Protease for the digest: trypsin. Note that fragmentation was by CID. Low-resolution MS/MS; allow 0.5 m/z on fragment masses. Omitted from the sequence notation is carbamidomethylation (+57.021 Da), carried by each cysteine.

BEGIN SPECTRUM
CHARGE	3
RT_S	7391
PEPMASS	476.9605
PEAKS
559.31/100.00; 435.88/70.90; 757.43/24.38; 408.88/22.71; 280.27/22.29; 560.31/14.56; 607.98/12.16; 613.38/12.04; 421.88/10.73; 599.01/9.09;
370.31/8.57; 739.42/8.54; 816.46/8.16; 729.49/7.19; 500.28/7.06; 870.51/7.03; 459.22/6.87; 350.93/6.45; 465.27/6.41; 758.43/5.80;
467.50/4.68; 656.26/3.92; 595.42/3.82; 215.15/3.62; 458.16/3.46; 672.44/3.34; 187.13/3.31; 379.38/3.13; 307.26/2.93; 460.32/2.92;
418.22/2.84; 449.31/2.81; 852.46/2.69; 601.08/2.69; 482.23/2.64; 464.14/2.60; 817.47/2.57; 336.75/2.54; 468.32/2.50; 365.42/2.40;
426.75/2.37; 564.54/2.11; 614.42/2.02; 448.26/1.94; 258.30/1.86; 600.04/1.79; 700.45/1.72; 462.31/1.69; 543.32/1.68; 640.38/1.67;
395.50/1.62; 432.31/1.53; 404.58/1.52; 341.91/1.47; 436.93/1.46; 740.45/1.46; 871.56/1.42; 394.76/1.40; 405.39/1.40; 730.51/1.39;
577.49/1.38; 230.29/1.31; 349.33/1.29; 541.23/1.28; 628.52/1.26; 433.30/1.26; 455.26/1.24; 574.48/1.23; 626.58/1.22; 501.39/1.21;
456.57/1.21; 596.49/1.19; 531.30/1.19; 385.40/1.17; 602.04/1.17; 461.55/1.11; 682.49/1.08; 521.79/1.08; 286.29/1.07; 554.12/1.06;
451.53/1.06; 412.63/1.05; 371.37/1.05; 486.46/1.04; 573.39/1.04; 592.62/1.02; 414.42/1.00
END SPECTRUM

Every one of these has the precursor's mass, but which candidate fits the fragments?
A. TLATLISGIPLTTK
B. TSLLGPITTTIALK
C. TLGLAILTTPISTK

Answer: A
Ion matches (b and y): 20 for A, 2 for B and 6 for C.

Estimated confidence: high, 99%
Annotated peaks:
- y5, 559.31
- y5 2+, 280.27
- y6 +I, 672.44
- y6 2+, 336.75
- y7 +G, 729.49
- y7 2+, 365.42
- y8 +S, 816.46
- y8 2+, 408.88
- y9 2+ +I, 465.27
- y12 2+ +ATL, 607.98
- b2 +TL, 215.15
- b5 +ATL, 500.28
- b6 +I, 613.38
- b8 +SG, 757.43
- b8 2+, 379.38
- b9 +I, 870.51
- b9 2+, 435.88
- y12-H2O 2+, 599.01
- b6-H2O, 595.42
- b8-H2O, 739.42
- b8-H2O 2+, 370.31
- b9-H2O, 852.46
- b9-H2O 2+, 426.75
- a2, 187.13
- b5 isotope, 501.39
- y5 isotope, 560.31
- b6-H2O isotope, 596.49
- b6 isotope, 614.42
- y7 isotope, 730.51
- b8-H2O isotope, 740.45
- b8 isotope, 758.43
- y8 isotope, 817.47
- b9 isotope, 871.56